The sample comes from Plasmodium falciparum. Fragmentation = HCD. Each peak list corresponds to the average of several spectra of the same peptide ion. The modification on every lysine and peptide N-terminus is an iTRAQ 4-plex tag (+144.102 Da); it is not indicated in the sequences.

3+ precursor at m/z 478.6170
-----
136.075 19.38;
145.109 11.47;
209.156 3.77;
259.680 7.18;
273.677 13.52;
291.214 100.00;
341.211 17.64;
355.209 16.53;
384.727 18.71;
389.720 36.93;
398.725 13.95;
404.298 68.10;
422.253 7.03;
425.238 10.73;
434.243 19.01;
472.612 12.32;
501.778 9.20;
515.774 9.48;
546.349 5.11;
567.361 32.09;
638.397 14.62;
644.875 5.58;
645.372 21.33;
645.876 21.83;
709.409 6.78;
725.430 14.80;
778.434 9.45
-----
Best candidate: KEYSAYIK - 99%
Mods: only the fixed ones
Molecular formula: C59[13C]9H108N13[15N]3O17
Calculated mass: 1432.8291 Da
From protein: Translationally-controlled tumor protein homolog (TCTP, Q8I3Z5)
Location: 85-92
Residues the ladder does not order: none
Peak identities: imm Y (136.075), tag ion (145.109), b1++ (209.156), b2++ (273.677), y1 (291.214), b3++ (355.209), b4-H2O++ (389.720), b4++ (398.725), y2 (404.298), b5-H2O++ (425.238), b5++ (434.243), parent-H2O+++ (472.612), b6++ (515.774), b2 (546.349), y3 (567.361), y4 (638.397), b3 (709.409), y5 (725.430), b4-H2O (778.434)